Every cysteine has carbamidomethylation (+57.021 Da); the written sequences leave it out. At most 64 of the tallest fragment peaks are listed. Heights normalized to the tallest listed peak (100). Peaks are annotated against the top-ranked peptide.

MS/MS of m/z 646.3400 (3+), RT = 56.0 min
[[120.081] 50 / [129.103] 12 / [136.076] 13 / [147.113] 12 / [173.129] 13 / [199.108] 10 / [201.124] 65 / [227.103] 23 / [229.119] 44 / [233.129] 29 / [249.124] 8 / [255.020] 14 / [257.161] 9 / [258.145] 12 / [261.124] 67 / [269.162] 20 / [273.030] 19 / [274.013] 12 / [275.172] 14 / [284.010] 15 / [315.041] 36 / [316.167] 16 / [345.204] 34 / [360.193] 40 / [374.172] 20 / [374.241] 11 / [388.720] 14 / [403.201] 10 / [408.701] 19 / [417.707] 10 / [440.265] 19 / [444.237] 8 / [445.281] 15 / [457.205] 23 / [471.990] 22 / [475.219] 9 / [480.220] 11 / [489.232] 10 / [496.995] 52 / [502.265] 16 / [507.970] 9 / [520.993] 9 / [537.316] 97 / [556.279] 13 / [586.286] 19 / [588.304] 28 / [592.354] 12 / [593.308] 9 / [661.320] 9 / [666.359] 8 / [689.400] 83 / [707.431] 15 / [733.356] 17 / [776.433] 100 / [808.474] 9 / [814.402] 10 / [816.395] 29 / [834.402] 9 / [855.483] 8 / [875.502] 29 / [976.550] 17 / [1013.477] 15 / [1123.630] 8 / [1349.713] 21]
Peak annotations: y1 +K = 147.113, y2 +Q = 275.172, y3 +V = 374.241, y4 +A = 445.281, y6 +PF = 689.400, y6++ = 345.204, y7 +S = 776.433, y7++ = 388.720, y8 +V = 875.502, y9 +T = 976.550, y12 +PEF = 1349.713, b2 +VE = 229.119, b4 +PY = 489.232, b5 +V = 588.304, b7 +PE = 814.402, y1-H2O = 129.103, y2-H2O = 257.161, y2-NH3 = 258.145, y12-H2O++ = 666.359, a2 = 201.124, internal EP-CO = 199.108, internal EP = 227.103, internal PY-CO = 233.129, internal FT = 249.124, internal PY = 261.124, internal PFA = 316.167, internal PYV = 360.193, internal PEF = 374.172, internal SPFA = 403.201, internal PEFT = 475.219, internal PYVPE = 586.286, internal PEFTVS = 661.320, internal PYVPEF = 733.356, imm. F = 120.081, imm. Y = 136.076
ID: VEPYVPEFTVSPFAVQK [confident]
Modifications: none
Formula: C93H137N19O26
Calculated monoisotopic mass: 1935.9982 Da
Explained intensity: 62%
Protein match: Putative ATP-dependent RNA helicase DHX57 (DHX57, Q6P158)
Position in protein: 172-188
Taxon: Homo sapiens
Precursor neutral mass: 1935.998 Da

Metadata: The origin of the sample is Homo sapiens. Ion dissociation was performed by HCD.